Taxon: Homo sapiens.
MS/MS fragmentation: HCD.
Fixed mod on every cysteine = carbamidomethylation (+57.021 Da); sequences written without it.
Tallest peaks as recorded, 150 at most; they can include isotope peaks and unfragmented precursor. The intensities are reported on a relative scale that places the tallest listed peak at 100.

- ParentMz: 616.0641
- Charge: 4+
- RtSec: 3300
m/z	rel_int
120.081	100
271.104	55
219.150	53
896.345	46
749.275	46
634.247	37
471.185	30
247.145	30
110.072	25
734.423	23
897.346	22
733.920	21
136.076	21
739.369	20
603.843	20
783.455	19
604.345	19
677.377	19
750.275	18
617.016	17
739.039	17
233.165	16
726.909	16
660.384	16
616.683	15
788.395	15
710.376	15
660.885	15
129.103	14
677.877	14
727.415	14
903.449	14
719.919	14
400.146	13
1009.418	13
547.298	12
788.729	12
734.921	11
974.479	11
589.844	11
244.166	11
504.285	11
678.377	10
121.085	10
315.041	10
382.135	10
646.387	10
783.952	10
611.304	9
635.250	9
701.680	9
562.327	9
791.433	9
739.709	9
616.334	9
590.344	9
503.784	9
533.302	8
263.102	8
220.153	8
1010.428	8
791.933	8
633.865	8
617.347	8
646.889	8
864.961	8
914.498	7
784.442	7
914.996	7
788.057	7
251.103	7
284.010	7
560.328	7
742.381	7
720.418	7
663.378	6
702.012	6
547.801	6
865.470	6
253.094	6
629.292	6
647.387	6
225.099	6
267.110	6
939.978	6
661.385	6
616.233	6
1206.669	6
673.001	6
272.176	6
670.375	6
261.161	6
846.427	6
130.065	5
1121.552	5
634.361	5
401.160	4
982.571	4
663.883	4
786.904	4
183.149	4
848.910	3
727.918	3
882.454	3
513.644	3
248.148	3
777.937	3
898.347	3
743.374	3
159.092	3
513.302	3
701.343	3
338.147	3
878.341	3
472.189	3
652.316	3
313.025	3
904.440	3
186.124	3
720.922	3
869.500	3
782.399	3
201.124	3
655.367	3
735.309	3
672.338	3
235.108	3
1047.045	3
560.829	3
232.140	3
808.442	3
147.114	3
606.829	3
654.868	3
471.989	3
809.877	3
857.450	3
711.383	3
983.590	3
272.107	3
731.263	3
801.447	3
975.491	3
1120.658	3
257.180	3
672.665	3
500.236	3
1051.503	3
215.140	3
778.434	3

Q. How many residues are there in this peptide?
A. 20 residues.

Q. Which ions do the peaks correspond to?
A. y2 = 271.10, y3 = 400.15, y4 = 471.19, y5 = 634.25, y6 = 749.28, y7 = 896.35, y8 = 1009.42, y13^2+ = 846.43, y16^3+ = 672.34, y17^2+ = 1051.50, y17^3+ = 701.34, y18^3+ = 739.04, y19^3+ = 788.06, b2 = 247.15, b6 = 655.37, b11^2+ = 670.38, b12^2+ = 726.91, b13^2+ = 783.46, b15^2+ = 914.50, y2-18 = 253.09, y3-18 = 382.14, y6-18 = 731.26, y7-18 = 878.34, a2 = 219.15, int LS = 201.12, int SH = 225.10, int FL-28 = 233.17, int YA = 235.11, int FL = 261.16, int FD = 263.10, int EH = 267.11, int AEH = 338.15, int WLLF = 560.33, Imm-H = 110.07, Imm-F = 120.08, Imm-Y = 136.08, Imm-W = 159.09, Imm-F M+1 = 121.09, a2 M+1 = 220.15, b2 M+1 = 248.15, y2 M+1 = 272.11, y4 M+1 = 472.19, y5 M+1 = 635.25, b12^2+ M+1 = 727.42, b12^2+ M+2 = 727.92, y18^3+ M+1 = 739.37, y18^3+ M+2 = 739.71, y6 M+1 = 750.28, b13^2+ M+1 = 783.95, y19^3+ M+1 = 788.40, y19^3+ M+2 = 788.73, y7 M+1 = 897.35, y7 M+2 = 898.35, b15^2+ M+1 = 915.00, y8 M+1 = 1010.43

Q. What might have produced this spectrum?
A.
1) VFLSHADRKVWLLFDYAEHD [very high]